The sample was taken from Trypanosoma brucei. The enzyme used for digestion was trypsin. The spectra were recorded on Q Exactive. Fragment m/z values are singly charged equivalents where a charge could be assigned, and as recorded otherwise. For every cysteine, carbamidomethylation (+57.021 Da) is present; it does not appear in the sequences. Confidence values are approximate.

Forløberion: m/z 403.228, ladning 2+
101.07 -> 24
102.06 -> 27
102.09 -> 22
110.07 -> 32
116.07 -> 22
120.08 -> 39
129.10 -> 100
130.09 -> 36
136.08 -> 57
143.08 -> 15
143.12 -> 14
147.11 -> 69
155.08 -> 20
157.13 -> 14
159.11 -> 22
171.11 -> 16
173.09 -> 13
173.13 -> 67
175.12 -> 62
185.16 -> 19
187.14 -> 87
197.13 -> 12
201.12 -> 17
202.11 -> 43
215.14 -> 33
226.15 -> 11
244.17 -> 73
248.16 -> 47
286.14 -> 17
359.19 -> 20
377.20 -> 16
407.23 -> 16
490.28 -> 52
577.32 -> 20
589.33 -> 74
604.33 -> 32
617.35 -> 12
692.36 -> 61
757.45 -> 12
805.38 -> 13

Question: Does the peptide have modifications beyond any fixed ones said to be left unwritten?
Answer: No, nothing to report.

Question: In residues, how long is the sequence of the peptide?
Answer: The peptide is 7 residues long.

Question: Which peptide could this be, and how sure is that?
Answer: LGEVYPK
Conf.: 0.99
Next best: none in contention

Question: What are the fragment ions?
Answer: 102.06 -> imm. E | 129.10 -> y1-H2O | 130.09 -> y1-NH3 | 136.08 -> imm. Y | 143.12 -> a2 | 147.11 -> y1 | 171.11 -> b2 | 226.15 -> y2-H2O | 244.17 -> y2 | 286.14 -> int. GEV | 407.23 -> y3 | 692.36 -> y6